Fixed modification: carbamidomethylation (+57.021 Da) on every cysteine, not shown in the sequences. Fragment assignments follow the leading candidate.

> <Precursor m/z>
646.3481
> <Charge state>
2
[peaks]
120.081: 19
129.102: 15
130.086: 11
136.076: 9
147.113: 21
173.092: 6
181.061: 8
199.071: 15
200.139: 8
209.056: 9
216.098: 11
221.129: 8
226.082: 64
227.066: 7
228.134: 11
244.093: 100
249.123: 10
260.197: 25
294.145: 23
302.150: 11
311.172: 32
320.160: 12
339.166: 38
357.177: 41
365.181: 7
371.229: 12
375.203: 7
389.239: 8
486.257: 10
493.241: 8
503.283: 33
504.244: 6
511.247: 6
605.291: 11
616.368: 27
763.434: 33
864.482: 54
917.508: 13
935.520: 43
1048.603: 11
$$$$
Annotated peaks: imm. F (120.081), y_1-H2O (129.102), y_1-NH3 (130.086), y_1 (147.113), int. AT (173.092), int. NL-CO (200.139), a_2 (216.098), int. TF-CO (221.129), b_2-H2O (226.082), b_2-NH3 (227.066), int. NL (228.134), b_2 (244.093), int. TF (249.123), y_2 (260.197), int. ATF-H2O (302.150), int. ATF (320.160), b_3-H2O (339.166), b_3 (357.177), y_3-H2O (371.229), int. FIN (375.203), y_3 (389.239), y_4-NH3 (486.257), y_4 (503.283), int. FINE (504.244), b_5-H2O (511.247), y_5 (616.368), y_6 (763.434), y_7 (864.482), y_8-H2O (917.508), y_8 (935.520), y_9 (1048.603)
Plausible peptides:
  ENLATFINELK - secure
PTMs: none; Monoisotopic mass: 1290.6820 Da; Intensity explained: 85%; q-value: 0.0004; Precursor neutral mass: 1290.682 Da

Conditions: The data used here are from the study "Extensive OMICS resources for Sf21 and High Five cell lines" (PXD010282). Species listed for the study: Spodoptera frugiperda and Trichoplusia ni. Sample details: strain: Sf21; material: cells; extract: tryptic peptides, high pH reversed-phase prefractionated; method: MaxQuant Andromeda peak list, HCD FTMS. Proteins were cut into peptides with trypsin. Fragment peaks have been charge-reduced to 1+ wherever their charge could be determined.